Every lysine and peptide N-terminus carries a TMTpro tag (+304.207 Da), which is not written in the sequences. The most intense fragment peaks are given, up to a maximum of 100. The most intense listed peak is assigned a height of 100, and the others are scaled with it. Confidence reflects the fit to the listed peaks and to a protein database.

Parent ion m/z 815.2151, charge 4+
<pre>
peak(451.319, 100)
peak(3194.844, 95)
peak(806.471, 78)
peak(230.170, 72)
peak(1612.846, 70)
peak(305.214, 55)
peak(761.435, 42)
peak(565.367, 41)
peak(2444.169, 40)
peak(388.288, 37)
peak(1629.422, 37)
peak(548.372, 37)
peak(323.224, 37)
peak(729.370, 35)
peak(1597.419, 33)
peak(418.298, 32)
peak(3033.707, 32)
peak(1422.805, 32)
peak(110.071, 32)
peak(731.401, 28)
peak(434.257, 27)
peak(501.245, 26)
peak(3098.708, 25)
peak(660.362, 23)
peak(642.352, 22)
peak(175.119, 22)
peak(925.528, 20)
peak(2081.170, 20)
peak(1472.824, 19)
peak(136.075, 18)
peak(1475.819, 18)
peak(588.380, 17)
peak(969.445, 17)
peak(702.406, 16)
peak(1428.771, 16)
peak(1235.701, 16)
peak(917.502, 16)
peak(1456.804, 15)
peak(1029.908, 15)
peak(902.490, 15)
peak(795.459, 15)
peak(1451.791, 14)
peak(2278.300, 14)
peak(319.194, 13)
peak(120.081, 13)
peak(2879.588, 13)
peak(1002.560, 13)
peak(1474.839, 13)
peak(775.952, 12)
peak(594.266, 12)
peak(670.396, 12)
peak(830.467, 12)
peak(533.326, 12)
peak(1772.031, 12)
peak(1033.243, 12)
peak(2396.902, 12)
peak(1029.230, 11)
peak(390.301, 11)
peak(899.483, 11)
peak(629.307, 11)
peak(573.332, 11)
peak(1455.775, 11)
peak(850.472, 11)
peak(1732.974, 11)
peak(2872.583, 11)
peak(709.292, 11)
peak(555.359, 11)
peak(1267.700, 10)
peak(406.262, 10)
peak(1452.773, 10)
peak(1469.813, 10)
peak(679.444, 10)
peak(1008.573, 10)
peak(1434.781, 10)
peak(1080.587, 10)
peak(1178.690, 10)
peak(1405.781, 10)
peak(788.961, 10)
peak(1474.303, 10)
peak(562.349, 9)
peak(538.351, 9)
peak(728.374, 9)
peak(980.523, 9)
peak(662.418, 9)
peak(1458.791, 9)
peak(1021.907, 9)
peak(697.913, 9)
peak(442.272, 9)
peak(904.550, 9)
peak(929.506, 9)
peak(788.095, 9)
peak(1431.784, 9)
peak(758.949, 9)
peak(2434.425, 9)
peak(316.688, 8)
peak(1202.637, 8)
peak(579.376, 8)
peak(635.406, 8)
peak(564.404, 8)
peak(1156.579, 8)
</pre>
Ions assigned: y1 = 451.32, tag ion = 305.21, b4 = 761.44, prec^2 = 1629.42, b7 = 1422.81, b1 = 434.26, y5 = 925.53, y8 = 1235.70, Imm-F = 120.08, b2 = 533.33, y13-CH4SO = 1772.03, b10-CH4SO = 1732.97, a1 = 406.26, b14-NH3^2 = 1080.59, y7 = 1178.69, b7-NH3 = 1405.78, y2-H2O = 562.35
Leading candidate: EVLDKNDM(+15.99)VQLLGPRPFTEK [90%]
Modifications: oxidation on M8; Elemental formula: C127[13C]21H244N30[15N]6O42S; Precursor error: +0.1 ppm; Bond coverage: 8 of 19; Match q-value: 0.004; Order not shown by the fragments: L3-D4, K5-D7, M8-L12, P14-R15, P16-E19

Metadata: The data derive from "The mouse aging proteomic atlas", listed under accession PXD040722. Sample from Mus musculus. The protease here was trypsin. Data acquired on Orbitrap Fusion Lumos.